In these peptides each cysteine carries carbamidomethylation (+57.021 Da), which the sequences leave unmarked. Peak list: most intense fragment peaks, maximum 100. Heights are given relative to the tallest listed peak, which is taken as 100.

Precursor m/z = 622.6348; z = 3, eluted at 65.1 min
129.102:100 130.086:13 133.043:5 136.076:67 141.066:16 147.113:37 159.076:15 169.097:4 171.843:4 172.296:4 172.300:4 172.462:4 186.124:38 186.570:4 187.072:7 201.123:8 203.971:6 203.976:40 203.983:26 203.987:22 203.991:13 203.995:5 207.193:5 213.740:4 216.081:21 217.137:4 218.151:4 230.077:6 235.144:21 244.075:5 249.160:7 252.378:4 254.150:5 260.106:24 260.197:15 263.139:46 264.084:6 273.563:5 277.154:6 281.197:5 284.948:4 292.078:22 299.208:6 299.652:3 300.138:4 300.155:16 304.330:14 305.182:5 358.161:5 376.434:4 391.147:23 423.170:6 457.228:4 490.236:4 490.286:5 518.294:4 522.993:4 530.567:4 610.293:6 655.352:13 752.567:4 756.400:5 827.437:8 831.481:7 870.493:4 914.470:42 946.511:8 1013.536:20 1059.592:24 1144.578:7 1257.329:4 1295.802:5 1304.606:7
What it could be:
  ADIYVCMVSATHNVSAK | 99%
Mods: only the fixed ones | Elemental formula: C79H128N22O26S2 | Mass error: +0.8 ppm | Intensity explained: 44% | Bond coverage: 13 of 16 | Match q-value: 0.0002 | Observed mass: 1864.883 Da
Peaks accounted for:
129.102	y1-H2O
130.086	y1-NH3
133.043	imm. C(cam)
136.076	imm. Y
147.113	y1
159.076	a2
187.072	b2
201.123	y2-NH3
218.151	y2
300.155	b3
305.182	y3
391.147	internal-VCM
423.170	internal-YVC
518.294	y5
655.352	y6
756.400	y7
827.437	y8
914.470	y9
1013.536	y10
1144.578	y11
1304.606	y12
Likely co-fragmented peptide: GKLDEVITELK, 2+, precursor 622.86. Ions: b2 186.124, y2 260.197, b3 299.208, y4 490.286, y7 831.481, y8 946.511, y9 1059.592

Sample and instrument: Protein digestion was performed with trypsin. Analysis was carried out on Q Exactive.